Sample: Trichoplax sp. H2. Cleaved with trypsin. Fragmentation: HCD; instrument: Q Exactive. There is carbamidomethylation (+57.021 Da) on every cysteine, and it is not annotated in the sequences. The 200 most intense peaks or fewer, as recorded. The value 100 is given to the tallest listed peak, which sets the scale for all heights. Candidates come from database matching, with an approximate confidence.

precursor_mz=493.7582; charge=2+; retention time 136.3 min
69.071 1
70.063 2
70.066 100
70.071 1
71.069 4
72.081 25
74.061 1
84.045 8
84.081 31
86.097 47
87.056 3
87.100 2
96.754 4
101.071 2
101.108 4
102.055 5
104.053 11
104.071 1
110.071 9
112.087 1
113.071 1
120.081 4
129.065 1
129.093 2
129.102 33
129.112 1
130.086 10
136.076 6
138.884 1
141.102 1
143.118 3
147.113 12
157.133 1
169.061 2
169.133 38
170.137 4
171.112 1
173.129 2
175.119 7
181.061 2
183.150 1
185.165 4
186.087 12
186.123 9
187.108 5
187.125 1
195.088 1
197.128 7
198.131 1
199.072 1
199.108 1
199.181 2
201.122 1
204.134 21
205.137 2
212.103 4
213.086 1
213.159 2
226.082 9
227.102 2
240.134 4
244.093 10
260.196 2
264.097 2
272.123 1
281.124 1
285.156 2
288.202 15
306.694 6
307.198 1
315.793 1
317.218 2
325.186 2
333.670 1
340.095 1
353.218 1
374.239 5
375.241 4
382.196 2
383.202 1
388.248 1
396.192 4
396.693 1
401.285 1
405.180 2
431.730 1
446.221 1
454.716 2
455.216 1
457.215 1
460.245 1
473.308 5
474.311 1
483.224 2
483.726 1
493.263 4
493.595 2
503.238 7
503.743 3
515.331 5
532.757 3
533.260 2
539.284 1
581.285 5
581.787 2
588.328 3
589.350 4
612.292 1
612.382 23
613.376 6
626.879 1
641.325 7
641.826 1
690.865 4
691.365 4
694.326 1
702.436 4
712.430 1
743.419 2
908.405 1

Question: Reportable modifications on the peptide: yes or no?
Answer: No reportable modification.

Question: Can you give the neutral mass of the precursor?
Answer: That works out to 985.502 Da: (m/z − 1.00728) × 2.

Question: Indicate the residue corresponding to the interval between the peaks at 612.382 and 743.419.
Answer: The separation is 131.037, consistent with methionine (M) at residue mass 131.040.

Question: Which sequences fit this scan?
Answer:
1) ENMPNILR [0.99]

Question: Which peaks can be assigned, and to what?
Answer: 70.066 [immonium P], 71.069 [immonium P+i], 84.045 [immonium E-H2O], 86.097 [immonium L/I], 87.056 [immonium N], 87.100 [immonium L/I+i], 102.055 [a1], 104.053 [immonium M], 112.087 [immonium R-NH3], 129.112 [immonium R], 175.119 [y1], 226.082 [b2-H2O], 244.093 [b2], 288.202 [y2], 306.694 [y5²⁺], 307.198 [y5²⁺+i], 325.186 [int PNI], 401.285 [y3], 515.331 [y4], 612.382 [y5], 743.419 [y6]

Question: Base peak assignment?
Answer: The identity of the m/z 70.066 peak is immonium P: the immonium ion of proline.

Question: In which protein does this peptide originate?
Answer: Ubiquilin (TRIADDRAFT_63757, B3RS95, Trichoplax adhaerens), residues 378 to 385.